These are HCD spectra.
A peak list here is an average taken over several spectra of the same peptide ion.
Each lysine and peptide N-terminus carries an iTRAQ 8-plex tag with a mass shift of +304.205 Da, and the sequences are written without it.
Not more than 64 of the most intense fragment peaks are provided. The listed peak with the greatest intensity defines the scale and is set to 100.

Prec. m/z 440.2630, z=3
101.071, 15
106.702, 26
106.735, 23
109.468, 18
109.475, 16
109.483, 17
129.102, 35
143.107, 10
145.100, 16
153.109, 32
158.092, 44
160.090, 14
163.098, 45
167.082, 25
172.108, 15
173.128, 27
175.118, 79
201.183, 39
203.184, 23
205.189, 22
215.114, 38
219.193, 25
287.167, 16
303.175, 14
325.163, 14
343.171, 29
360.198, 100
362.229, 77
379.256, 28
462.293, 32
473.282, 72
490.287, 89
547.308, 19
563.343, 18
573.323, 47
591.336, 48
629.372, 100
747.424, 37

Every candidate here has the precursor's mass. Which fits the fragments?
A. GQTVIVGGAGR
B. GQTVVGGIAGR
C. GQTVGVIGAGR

C = GQTVGVIGAGR. b and y ions that find a matching peak: 7 for A, 7 for B and 9 for C.

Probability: 99%
Ions assigned:
101.071,immonium Q
158.092,y1-NH3+
175.118,y1+
215.114,y2-NH3+
303.175,y3+
343.171,y4-NH3+
360.198,y4+
362.229,b1+
462.293,a2+
473.282,y5+
490.287,b2+
563.343,a3+
573.323,b3-H2O+
591.336,b3+
629.372,y7+
747.424,b5+